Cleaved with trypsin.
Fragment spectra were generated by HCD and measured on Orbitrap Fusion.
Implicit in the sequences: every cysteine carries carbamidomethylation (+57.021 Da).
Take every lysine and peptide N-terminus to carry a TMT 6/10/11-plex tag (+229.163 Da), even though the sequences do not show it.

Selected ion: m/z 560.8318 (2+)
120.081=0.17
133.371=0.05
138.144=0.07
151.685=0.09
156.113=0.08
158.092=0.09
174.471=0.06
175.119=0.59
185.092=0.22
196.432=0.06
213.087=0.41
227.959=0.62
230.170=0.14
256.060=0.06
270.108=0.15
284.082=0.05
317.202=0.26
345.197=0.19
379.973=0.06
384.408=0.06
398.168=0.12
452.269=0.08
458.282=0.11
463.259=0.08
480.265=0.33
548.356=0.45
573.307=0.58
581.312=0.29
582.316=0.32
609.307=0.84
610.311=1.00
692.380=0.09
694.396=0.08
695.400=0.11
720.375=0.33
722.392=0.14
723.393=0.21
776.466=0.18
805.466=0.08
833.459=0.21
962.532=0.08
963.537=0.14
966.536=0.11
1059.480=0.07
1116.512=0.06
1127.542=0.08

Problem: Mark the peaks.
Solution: F immonium at 120.081, y1-17 at 158.092, y1 at 175.119, cleaved tag at 230.170, a1 at 317.202, b1 at 345.197, b2 at 458.282, y4 at 548.356, b3 at 573.307, a4 at 692.380, b4 at 720.375, y6 at 776.466, a5 at 805.466, b5 at 833.459

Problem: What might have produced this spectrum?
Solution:
1) DIDFLIR: 0.99

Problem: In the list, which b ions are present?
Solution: b1, b2, b3, b4 and b5.

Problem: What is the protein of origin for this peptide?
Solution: LD32453p (Q4QQB8), residues 237 to 243 (shared; other genes: 1).

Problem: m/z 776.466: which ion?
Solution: m/z 776.466 = y6; the last 6 residues (IDFLIR), charge 1+.

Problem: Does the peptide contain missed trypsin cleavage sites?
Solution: None were missed.